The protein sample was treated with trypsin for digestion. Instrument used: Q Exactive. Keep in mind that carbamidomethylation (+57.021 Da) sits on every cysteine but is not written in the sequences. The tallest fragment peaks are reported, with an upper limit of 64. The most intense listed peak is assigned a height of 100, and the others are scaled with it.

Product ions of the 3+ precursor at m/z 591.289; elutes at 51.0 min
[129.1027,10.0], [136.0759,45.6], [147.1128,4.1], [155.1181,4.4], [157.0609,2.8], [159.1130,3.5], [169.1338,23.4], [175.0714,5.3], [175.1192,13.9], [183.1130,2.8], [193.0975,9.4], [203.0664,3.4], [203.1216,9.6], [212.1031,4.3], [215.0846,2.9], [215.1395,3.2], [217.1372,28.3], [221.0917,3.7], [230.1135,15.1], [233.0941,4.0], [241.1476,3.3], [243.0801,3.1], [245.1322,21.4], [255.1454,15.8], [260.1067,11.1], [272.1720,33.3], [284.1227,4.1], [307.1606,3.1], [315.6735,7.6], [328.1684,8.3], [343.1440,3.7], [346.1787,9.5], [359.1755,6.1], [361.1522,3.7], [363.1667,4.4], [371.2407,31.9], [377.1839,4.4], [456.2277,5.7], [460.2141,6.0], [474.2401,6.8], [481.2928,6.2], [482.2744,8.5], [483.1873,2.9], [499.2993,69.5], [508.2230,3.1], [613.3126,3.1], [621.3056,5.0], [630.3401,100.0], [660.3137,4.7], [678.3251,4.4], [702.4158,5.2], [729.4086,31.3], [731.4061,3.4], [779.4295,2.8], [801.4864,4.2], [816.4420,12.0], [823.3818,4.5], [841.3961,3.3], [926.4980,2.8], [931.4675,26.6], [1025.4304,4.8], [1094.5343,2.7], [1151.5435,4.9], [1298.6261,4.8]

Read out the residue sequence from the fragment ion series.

The 3+ precursor ion, m/z 591.289, has neutral mass 1770.845 Da.

y series, C-terminal end first, starting from the mass of water plus a proton (19.018):
y1 175.1192: +156.1014 = R
y2 272.1720: +97.0528 = P
y3 371.2407: +99.0687 = V
y4 499.2993: +128.0586 = Q
y5 630.3401: +131.0408 = M
y6 729.4086: +99.0685 = V
y7 816.4420: +87.0334 = S
y8 931.4675: +115.0255 = a mass that would fit D
y9 1094.5343: +163.0668 = Y
y10 1151.5435: +57.0092 = G
y11 1298.6261: +147.0826 = F
Taking the last y ion from MH+ leaves 473.23 = a stretch that the mass alone does not identify

b ions: N-terminus first, starting mass one proton (1.007):
b2 245.1322: +244.1249 = a gap that fits F + P, or L/I + M (order open)
b3 346.1787: +101.0465 = T
b4 474.2401: +128.0614 = Q
b5 621.3056: +147.0655 = F
b6 678.3251: +57.0195 = G
b7 841.3961: +163.0710 = Y

Partial sequence: <244.1249>TQFGY<115.0255>SVMQVPR.

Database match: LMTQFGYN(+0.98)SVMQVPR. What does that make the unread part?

244.1249: LM, 244.125 by calculation
115.0255: N(+0.98), 115.027 by calculation
Calculated mass 1770.843 Da; observed 1770.845 Da.

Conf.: 0.99
What each peak is:
136.0759 Y immonium
175.0714 int. N(+0.98)S-CO
175.1192 y1
193.0975 int. GY-CO
203.0664 int. N(+0.98)S
212.1031 int. TQ-H2O
215.0846 int. MT-H2O
217.1372 a2
221.0917 int. GY
230.1135 int. TQ
233.0941 int. MT
245.1322 b2
255.1454 y2-NH3
260.1067 int. MQ
272.1720 y2
307.1606 y5-NH3 2+
315.6735 y5 2+
328.1684 b3-H2O
343.1440 int. MTQ-H2O
346.1787 b3
359.1755 int. VMQ
361.1522 int. MTQ
371.2407 y3
377.1839 int. TQF
456.2277 b4-H2O
474.2401 b4
481.2928 y4-H2O
482.2744 y4-NH3
483.1873 int. FGYN(+0.98)
499.2993 y4
508.2230 int. MTQF
613.3126 y5-NH3
621.3056 b5
630.3401 y5
660.3137 b6-H2O
678.3251 b6
729.4086 y6
816.4420 y7
823.3818 b7-H2O
841.3961 b7
931.4675 y8
1094.5343 y9
1151.5435 y10
1298.6261 y11